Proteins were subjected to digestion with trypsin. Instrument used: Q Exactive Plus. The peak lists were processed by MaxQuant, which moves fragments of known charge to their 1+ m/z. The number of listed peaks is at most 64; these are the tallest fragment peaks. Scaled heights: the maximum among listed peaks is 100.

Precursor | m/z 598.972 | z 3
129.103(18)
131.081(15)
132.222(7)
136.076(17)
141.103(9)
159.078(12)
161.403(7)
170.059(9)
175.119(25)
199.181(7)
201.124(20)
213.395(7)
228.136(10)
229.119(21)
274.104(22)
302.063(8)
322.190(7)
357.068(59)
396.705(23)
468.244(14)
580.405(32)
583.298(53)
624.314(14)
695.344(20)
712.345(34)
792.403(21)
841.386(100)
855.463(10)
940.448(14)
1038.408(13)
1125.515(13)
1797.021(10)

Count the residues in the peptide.
17 residues in total.

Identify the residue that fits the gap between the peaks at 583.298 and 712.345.
Delta = 129.047; match: glutamate (E) (residue mass 129.043).

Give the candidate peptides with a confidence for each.
SADLVALNAVEEGGFFR (99%)

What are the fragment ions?
| m/z | ion |
|---|---|
| 841.386 | y(7) |
| 583.298 | y(5) |
| 712.345 | y(6) |
| 175.119 | y(1) |
| 274.104 | b(3) |
| 229.119 | internal DL |
| 201.124 | internal DL-28 |
| 131.081 | a(2) |
| 468.244 | b(5)-18 |
| 940.448 | y(8) |
| 1125.515 | y(10) |
| 159.078 | b(2) |
| 855.463 | b(9) |
| 228.136 | internal LN |
| 322.190 | y(2) |

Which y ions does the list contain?
y1, y2, y5, y6, y7, y8 and y10.